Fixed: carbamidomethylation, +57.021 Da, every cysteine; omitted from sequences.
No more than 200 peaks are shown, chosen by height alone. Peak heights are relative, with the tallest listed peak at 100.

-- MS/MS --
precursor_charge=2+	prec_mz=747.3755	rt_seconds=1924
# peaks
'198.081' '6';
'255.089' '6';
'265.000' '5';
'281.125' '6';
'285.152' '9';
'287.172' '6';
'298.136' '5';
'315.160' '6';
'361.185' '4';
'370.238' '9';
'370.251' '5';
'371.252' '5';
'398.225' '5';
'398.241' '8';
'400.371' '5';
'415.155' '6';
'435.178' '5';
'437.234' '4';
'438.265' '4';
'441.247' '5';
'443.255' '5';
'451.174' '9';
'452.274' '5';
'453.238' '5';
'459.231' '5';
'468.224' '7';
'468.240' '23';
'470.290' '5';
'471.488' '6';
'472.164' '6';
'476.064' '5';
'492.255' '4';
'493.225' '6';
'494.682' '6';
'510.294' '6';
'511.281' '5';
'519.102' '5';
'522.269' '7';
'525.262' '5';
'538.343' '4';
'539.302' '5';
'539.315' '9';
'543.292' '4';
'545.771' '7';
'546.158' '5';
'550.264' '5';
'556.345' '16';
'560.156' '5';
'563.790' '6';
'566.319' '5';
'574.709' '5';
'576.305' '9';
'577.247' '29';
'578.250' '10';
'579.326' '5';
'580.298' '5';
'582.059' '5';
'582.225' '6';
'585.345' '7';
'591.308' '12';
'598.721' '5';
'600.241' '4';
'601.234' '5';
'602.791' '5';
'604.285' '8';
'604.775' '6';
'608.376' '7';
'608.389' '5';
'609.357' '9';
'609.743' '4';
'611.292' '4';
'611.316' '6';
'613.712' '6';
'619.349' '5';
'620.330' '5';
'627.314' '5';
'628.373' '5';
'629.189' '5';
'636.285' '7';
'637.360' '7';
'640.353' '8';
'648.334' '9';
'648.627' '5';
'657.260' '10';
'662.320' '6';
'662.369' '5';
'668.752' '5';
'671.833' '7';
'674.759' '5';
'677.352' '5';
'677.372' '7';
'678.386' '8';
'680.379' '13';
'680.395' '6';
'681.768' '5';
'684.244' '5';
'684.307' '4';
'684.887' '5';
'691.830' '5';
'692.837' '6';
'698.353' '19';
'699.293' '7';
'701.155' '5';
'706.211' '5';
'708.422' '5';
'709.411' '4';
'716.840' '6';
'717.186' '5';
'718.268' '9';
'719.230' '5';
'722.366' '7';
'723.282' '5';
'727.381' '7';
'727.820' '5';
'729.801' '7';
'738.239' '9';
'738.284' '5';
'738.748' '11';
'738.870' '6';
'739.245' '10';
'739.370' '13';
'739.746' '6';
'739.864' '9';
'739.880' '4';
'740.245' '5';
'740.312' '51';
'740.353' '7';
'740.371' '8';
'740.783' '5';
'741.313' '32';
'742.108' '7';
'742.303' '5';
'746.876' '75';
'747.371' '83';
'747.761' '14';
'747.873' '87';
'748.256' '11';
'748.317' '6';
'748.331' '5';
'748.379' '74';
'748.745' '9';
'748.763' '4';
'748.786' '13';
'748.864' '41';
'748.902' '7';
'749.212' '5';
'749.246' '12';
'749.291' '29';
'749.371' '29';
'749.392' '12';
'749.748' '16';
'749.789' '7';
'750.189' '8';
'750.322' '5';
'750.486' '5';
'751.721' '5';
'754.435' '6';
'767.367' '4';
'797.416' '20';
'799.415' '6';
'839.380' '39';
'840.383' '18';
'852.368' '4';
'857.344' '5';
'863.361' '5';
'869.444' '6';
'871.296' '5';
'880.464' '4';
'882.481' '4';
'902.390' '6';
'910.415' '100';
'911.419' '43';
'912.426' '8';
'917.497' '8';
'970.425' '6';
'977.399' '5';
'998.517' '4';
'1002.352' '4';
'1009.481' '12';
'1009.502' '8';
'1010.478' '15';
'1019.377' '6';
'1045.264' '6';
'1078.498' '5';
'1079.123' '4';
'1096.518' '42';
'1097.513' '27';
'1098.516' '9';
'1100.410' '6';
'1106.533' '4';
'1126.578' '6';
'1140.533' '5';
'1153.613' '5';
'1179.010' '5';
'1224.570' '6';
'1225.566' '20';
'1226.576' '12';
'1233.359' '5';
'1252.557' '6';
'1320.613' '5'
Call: LGVQSVAVYSEADR
How sure: 0.99
Also possible: none
Chemical formula: C64H104N18O23; Backbone bonds with an ion: 8 of 13; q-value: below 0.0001; Observed mass: 1492.736 Da
Peak identities: 910.415 is y8; 747.873 is precursor^2+ isotope; 747.371 is precursor^2+; 740.312 is y6; 911.419 is y8 isotope; 1096.518 is y10; 839.380 is y7; 577.247 is y5; 1097.513 is y10 isotope; 468.240 is b5-NH3; 840.383 is y7 isotope; 1010.478 is y9 isotope; 1009.481 is y9; 578.250 is y5 isotope; 451.174 is int YSEA; 285.152 is int GVQ; 1098.516 is y10 2nd isotope; 912.426 is y8 2nd isotope; 917.497 is b9; 637.360 is b7-H2O; 754.435 is b8; 315.160 is int VQS; 662.320 is y12^2+; 1224.570 is y11; 566.319 is b6-H2O; 723.282 is y6-NH3; 1078.498 is y10-H2O

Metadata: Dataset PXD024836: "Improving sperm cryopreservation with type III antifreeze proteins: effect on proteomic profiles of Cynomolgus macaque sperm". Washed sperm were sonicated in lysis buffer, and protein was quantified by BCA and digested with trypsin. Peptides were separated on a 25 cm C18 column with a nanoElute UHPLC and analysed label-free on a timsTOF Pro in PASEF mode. The sample: organism: Macaca fascicularis; material: sperm. Digestion protease: trypsin. The measurements were made on timsTOF Pro.